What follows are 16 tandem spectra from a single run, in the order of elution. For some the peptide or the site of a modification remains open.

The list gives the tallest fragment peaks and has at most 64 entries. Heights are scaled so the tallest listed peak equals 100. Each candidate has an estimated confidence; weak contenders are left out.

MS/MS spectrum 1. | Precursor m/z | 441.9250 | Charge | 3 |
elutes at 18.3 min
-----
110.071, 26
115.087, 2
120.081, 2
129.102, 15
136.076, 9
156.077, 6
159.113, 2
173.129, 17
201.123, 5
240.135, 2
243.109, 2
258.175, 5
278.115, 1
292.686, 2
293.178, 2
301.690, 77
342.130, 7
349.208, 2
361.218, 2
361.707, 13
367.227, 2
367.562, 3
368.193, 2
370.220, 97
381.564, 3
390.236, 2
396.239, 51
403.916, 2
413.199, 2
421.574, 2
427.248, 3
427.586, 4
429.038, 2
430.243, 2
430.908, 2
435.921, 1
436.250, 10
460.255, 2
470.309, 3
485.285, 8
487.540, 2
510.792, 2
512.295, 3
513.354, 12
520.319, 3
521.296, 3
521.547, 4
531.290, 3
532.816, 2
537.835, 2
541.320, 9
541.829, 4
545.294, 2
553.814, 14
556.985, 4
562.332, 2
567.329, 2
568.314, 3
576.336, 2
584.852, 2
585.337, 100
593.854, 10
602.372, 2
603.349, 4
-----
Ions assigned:
mz,ion
156.08,y1 +H
243.11,y2 +S
512.30,y4 +IR
370.22,y6 2+ +AR
562.33,y9 2+ +LRD
201.12,b2 +TV
470.31,b4 +LR
585.34,b5 +D
584.85,b10 2+
361.22,y6-H2O 2+
361.71,y6-NH3 2+
553.81,y9-NH3 2+
603.35,y10-NH3 2+
567.33,b5-H2O
568.31,b5-NH3
532.82,b9-NH3 2+
576.34,b10-NH3 2+
173.13,a2
435.92,p-H2O 3+
436.25,p-NH3 3+
110.07,immonium H
Best match: TVLRDARIRSH, 0.90

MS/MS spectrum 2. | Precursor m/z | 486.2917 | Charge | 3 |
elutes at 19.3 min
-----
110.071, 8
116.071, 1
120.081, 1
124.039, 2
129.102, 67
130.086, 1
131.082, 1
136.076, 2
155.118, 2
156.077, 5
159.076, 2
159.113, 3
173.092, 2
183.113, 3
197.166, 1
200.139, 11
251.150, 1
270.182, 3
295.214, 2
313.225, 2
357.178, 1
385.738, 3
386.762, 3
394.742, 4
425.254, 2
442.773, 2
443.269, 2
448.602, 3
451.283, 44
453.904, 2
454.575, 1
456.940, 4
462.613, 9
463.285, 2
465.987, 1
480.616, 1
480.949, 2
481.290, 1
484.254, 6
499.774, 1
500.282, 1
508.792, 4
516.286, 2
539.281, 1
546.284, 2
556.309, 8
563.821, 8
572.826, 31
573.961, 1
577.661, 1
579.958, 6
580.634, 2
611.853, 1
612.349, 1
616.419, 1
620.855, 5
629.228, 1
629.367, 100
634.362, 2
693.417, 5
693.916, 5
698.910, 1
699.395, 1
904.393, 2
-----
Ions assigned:
mz,ion
616.42,y5
386.76,y6 2+ +R
451.28,y7 2+ +E
508.79,y8 2+ +D
572.83,y9 2+ +Q
629.37,y10 2+ +L
693.42,y11 2+ +K
462.61,y11 3+
200.14,b2 +AK
313.23,b3 +L
556.31,b5 +QD
442.77,y7-NH3 2+
500.28,y8-NH3 2+
563.82,y9-H2O 2+
620.86,y10-NH3 2+
183.11,b2-NH3
295.21,b3-H2O
539.28,b5-NH3
480.62,p-NH3 3+
357.18,internal LQD
480.95,p-NH3 3+ isotope
693.92,y11 2+ isotope
Best match: AKLQDERTVRKI, 0.98

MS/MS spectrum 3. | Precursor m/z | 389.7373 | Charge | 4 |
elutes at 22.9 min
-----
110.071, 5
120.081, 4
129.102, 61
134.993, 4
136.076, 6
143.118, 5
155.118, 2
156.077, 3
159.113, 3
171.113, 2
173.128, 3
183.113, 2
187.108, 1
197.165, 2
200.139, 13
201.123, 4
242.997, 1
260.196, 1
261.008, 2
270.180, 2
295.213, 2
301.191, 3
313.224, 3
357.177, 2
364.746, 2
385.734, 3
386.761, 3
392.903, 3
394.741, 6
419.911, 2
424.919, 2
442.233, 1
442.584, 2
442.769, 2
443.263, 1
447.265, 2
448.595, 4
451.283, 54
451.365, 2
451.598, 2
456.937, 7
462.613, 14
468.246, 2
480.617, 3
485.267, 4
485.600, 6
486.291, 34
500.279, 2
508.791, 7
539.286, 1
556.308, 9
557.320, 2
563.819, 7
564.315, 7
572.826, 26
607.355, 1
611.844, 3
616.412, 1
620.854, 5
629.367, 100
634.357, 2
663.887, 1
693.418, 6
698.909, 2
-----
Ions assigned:
mz,ion
260.20,y2 +KI
616.41,y5 +TVR
386.76,y6 2+ +R
451.28,y7 2+ +E
301.19,y7 3+
508.79,y8 2+ +D
572.83,y9 2+ +Q
629.37,y10 2+ +L
419.91,y10 3+
693.42,y11 2+ +K
462.61,y11 3+
486.29,y12 3+ +A
171.11,b2 +VA
200.14,y3-NH3 2+
442.77,y7-NH3 2+
500.28,y8-NH3 2+
563.82,y9-H2O 2+
564.32,y9-NH3 2+
620.85,y10-NH3 2+
143.12,a2
173.13,internal TV-CO
183.11,internal TV-H2O
201.12,internal TV
313.22,internal AKL
357.18,internal LQD
Best match: VAKLQDERTVRKI, 0.95

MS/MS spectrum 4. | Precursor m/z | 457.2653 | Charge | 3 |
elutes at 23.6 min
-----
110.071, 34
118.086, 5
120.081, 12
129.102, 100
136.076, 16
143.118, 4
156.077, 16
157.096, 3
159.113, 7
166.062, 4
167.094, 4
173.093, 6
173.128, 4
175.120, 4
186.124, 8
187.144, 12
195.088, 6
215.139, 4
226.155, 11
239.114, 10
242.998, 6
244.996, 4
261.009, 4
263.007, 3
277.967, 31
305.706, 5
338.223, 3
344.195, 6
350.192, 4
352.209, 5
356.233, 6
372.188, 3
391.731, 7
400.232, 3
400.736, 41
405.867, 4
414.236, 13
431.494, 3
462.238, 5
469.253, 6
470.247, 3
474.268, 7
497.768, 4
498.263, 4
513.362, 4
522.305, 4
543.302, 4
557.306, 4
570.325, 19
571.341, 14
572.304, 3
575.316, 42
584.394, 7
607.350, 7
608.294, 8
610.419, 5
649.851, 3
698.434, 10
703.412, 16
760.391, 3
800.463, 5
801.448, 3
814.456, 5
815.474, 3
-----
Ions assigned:
mz,ion
474.27,y4
575.32,y5 +T
703.41,y6 +K
352.21,y6 2+
800.46,y7 +P
400.74,y7 2+
543.30,y10 2+ +AVD
607.35,y11 2+ +K
157.10,b2 +GV
356.23,b4 +KA
570.33,b6 +VD
557.31,y5-H2O
391.73,y7-H2O 2+
338.22,b4-H2O
129.10,a2
226.16,internal PK
414.24,internal KAVD
Best match: GVKAVDPKTGREI, 0.98

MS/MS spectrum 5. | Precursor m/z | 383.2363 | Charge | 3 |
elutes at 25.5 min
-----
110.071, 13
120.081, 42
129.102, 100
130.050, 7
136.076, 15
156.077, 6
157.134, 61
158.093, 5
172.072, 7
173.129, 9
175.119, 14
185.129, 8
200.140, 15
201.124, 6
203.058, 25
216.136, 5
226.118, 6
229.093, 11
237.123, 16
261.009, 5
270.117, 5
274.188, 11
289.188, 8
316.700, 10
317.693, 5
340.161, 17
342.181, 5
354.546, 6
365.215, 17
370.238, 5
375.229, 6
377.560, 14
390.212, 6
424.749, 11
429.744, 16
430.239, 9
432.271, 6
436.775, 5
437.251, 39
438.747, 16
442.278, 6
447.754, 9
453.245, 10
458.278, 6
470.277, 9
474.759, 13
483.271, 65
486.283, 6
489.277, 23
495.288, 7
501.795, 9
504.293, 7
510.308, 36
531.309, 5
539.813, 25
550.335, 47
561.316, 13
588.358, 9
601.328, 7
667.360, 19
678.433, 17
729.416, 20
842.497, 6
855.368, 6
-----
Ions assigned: none
Best match: unidentified

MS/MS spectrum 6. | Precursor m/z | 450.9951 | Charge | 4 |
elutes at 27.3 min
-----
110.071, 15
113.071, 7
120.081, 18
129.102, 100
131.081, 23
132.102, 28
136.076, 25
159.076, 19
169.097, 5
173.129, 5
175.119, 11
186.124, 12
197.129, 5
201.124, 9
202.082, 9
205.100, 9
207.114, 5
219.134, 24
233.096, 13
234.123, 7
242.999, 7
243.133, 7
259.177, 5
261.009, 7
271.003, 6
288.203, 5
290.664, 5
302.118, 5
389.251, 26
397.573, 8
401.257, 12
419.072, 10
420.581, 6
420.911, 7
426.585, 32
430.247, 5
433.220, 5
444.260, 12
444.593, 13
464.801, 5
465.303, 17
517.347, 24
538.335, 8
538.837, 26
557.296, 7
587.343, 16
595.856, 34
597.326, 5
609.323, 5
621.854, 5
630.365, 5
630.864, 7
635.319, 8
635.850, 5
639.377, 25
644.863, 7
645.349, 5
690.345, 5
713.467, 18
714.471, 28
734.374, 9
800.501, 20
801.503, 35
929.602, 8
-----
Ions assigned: none
Best match: unknown

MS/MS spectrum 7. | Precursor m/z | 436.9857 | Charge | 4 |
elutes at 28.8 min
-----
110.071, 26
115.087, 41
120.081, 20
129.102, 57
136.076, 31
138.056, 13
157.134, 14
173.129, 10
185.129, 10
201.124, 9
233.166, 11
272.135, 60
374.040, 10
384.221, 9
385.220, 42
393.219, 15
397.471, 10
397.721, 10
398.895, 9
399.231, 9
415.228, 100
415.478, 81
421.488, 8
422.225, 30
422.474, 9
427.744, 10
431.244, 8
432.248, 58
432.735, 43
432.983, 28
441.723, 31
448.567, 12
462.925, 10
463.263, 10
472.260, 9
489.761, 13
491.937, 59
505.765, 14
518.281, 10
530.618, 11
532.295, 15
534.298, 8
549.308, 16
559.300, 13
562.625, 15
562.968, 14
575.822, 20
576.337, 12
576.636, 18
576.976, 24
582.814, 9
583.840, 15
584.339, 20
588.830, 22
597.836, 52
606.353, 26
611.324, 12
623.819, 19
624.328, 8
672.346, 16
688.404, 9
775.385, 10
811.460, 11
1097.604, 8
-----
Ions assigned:
mz,ion
489.76,y8 2+
491.94,y12 3+
272.14,b2 +RD
385.22,b3 +L
611.32,b5 +PE
441.72,b7 2+ +RD
415.23,y4-NH3
559.30,y9-NH3 2+
623.82,y10-NH3 2+
672.35,y11-NH3 2+
432.74,p-NH3 4+
120.08,immonium F
432.98,p-NH3 4+ isotope
Best match: RDLPERDQFRVRAS, 0.90

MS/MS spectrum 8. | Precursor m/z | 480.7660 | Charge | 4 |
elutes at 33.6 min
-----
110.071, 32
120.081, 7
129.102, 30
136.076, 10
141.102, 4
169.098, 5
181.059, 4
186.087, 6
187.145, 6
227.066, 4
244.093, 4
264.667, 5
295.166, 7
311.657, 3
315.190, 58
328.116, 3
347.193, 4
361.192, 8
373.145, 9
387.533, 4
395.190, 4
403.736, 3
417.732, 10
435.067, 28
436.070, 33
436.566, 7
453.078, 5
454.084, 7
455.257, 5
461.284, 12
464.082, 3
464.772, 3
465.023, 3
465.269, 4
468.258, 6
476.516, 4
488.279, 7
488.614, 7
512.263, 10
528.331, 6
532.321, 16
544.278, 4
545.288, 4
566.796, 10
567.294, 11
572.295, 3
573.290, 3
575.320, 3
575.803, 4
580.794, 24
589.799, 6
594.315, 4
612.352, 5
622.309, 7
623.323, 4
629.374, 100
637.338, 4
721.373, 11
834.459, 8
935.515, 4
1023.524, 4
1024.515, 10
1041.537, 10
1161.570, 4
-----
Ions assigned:
mz,ion
461.28,y4
532.32,y5 +A
629.37,y6 +P
315.19,y6 2+
455.26,y12 3+
488.28,y13 3+ +V
244.09,b2 +QD
1041.54,b9
589.80,b10 2+ +H
612.35,y6-NH3
227.07,b2-NH3
328.12,b3-NH3
1023.52,b9-H2O
1024.52,b9-NH3
512.26,b9-H2O 2+
1161.57,b10-NH3
580.79,b10-H2O 2+
637.34,b11-H2O 2+
141.10,internal PA-CO
169.10,internal PA
110.07,immonium H
488.61,y13 3+ isotope
Best match: QDTLVQRAEHIPAGKRT, 0.98

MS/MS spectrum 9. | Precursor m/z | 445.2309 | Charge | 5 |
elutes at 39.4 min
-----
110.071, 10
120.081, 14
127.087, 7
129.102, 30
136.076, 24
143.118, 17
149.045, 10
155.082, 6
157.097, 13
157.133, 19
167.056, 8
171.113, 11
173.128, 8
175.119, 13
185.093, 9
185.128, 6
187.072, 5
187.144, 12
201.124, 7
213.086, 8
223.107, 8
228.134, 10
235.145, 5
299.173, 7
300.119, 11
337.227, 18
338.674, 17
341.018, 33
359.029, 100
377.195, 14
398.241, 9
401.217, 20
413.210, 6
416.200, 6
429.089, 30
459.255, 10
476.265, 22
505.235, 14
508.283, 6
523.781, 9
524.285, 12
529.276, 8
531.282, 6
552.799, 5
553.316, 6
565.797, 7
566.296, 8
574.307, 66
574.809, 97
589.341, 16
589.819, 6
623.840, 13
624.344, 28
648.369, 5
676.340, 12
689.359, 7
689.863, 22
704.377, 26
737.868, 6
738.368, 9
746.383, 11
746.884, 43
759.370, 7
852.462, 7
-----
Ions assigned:
mz,ion
175.12,y1 +R
459.26,y3 +FH
759.37,y5 +YH
505.24,y7 2+ +SY
235.15,a2
110.07,immonium H
120.08,immonium F
136.08,immonium Y
Best match: YVARNPKDVAVSYYHFHR, 0.60
Probable co-eluting peptide: SPDLVVCR, 2+, precursor 444.73. Ions: b2 185.09, b3 300.12, y3 377.20, y4 476.27, y6 704.38

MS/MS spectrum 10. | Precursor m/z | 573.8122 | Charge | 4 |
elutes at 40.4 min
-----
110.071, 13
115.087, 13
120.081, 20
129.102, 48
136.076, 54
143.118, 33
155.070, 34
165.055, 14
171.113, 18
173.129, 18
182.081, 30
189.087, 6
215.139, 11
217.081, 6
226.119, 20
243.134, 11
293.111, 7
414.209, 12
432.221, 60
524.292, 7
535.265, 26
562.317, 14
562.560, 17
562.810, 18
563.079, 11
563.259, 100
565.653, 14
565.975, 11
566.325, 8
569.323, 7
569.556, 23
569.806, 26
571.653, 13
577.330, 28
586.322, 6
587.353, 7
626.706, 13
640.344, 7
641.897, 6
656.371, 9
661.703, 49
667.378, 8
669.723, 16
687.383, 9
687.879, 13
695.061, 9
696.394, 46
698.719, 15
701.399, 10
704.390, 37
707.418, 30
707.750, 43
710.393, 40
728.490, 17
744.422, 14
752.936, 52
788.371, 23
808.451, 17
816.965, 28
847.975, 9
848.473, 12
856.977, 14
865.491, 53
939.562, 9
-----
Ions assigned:
mz,ion
182.08,y1 +Y
696.39,y12 2+
752.94,y13 2+ +L
816.97,y14 2+ +Q
865.49,y15 2+ +P
577.33,y15 3+
432.22,b4
563.26,b5 +M
788.37,b7 +PQ
661.70,b18 3+
704.39,b19 3+ +Q
293.11,y2-NH3
687.38,y12-H2O 2+
687.88,y12-NH3 2+
744.42,y13-NH3 2+
808.45,y14-NH3 2+
856.98,y15-NH3 2+
414.21,b4-H2O
535.27,b10-H2O 2+
569.56,p-NH3 4+
143.12,internal LG-CO
171.11,internal LG
189.09,internal ST
226.12,internal PQ
136.08,immonium Y
569.81,p-NH3 4+ isotope
Best match: RSTSMPQLGERSGVIRVKQY, 0.90

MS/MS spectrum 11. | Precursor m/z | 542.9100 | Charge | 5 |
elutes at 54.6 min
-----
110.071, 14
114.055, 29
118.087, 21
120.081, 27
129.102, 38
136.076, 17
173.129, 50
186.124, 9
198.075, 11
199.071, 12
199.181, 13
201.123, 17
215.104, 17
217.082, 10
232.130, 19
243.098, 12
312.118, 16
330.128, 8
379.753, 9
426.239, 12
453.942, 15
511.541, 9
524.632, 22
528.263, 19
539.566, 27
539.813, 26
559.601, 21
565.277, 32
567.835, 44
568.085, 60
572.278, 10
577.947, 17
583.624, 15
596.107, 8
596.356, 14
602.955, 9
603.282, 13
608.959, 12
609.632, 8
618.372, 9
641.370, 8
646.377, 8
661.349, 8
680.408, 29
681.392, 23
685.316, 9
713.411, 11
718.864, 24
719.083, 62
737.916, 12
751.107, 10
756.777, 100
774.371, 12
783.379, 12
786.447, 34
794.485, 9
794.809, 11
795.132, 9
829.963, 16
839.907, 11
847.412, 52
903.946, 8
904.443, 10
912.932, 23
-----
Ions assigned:
mz,ion
680.41,y12 2+
453.94,y12 3+
737.92,y13 2+ +D
786.45,y14 2+ +P
524.63,y14 3+
829.96,y15 2+ +S
681.39,y18 3+ +RVQ
719.08,y19 3+ +I
756.78,y20 3+ +I
114.06,b1 +[Acetyl]-A
243.10,b2 +E
330.13,b3 +S
312.12,b3-H2O
215.10,a2
Best match: [Acetyl]-AESIIIRVQSPDGVKRITATKRET, 0.90

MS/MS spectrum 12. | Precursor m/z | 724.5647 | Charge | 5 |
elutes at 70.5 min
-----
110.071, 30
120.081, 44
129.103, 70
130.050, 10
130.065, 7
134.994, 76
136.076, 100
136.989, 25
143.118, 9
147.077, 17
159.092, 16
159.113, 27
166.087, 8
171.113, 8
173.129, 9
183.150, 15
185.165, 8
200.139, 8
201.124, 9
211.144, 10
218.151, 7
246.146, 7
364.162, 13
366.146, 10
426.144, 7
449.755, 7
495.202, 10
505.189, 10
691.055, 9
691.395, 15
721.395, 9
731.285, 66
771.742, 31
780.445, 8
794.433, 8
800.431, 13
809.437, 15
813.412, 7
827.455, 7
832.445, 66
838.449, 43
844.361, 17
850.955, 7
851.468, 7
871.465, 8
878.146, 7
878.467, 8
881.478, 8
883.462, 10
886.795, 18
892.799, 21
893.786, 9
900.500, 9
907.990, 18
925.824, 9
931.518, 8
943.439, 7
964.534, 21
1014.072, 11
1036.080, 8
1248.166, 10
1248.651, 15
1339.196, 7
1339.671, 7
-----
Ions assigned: none
Best match: none found

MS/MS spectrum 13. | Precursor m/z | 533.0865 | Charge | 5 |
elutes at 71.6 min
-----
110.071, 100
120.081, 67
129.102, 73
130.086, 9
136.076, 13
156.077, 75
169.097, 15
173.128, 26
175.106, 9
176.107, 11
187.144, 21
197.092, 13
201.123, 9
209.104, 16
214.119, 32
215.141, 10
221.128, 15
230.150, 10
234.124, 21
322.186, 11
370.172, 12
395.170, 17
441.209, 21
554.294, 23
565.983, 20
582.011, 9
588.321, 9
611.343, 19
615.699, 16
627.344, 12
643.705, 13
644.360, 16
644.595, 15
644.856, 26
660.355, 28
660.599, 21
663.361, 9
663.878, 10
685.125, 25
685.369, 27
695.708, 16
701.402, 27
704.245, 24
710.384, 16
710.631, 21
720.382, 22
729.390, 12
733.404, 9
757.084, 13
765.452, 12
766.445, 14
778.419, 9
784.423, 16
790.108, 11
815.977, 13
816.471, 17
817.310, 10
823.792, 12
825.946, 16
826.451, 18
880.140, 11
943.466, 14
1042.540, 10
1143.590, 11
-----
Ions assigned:
mz,ion
156.08,y1 +H
588.32,y9 2+
701.40,y11 2+ +II
765.45,y12 2+ +K
815.98,y13 2+ +T
582.01,y14 3+ +L
615.70,y15 3+ +T
704.25,b7
110.07,immonium H
120.08,immonium F
136.08,immonium Y
816.47,y13 2+ isotope
Best match: SGFHGDCLTLTKIIEARLKMYKH, 0.90

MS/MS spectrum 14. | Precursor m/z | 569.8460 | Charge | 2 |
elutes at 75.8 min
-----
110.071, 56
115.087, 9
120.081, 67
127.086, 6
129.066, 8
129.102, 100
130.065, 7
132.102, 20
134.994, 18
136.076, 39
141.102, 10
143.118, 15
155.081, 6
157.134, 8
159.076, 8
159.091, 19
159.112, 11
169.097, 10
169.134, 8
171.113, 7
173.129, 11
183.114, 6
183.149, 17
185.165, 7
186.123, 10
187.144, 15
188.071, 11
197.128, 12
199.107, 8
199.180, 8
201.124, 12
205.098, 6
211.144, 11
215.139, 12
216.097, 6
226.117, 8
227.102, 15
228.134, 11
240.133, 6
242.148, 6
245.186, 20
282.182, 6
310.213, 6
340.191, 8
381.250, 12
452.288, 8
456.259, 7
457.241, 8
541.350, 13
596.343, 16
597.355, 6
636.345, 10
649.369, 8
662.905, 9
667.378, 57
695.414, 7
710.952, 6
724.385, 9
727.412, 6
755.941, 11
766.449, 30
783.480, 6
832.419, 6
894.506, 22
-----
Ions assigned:
mz,ion
132.10,y1 +I
245.19,y2 +L
169.10,b2 +AP
282.18,b3 +L
381.25,b4 +V
452.29,b5 +A
596.34,b7 +SG
667.38,b8 +A
766.45,b9 +V
894.51,b10 +Q
649.37,b8-H2O
141.10,a2
216.10,internal ASG
228.13,internal GAV
310.21,internal PLV
Best match: APLVASGAVQLI, 0.99

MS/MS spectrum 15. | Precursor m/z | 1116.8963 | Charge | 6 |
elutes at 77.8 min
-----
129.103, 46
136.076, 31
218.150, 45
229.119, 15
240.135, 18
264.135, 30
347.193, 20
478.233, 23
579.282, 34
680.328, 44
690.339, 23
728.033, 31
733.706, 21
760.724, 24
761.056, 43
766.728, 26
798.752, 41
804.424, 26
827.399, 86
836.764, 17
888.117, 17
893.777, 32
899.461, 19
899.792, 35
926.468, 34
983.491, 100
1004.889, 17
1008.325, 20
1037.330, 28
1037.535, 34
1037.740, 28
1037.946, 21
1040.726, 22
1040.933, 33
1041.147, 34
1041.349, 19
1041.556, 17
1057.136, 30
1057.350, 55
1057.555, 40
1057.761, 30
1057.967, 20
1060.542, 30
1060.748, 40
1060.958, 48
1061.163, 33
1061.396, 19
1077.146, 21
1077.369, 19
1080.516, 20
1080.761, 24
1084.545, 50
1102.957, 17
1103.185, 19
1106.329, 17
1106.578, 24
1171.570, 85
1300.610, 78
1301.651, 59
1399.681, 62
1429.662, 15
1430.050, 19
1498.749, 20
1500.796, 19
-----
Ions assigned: none
Best match: none found

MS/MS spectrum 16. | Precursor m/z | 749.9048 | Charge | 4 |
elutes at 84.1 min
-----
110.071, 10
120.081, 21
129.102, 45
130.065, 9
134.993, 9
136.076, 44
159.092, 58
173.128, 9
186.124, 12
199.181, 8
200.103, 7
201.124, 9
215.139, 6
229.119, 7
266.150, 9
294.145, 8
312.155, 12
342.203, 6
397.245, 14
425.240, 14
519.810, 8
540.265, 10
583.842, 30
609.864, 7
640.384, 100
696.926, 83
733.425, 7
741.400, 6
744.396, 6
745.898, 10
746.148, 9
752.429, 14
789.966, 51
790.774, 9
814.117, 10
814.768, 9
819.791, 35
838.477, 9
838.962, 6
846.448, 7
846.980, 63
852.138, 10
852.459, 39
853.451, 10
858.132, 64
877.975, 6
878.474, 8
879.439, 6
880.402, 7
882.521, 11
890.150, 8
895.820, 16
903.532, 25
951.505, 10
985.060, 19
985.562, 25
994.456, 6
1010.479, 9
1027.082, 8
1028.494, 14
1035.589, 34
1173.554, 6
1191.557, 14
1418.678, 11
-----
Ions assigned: none
Best match: not identified

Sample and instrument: Species in the dataset: Escherichia coli and Homo sapiens. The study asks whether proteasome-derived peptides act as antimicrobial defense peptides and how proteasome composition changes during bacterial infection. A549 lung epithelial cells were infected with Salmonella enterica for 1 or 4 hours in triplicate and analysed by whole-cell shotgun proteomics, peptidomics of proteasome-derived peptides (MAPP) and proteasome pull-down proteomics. Which protease was used? None; the peptides were measured undigested. Fragment spectra were generated by HCD and measured on Orbitrap Exploris 480.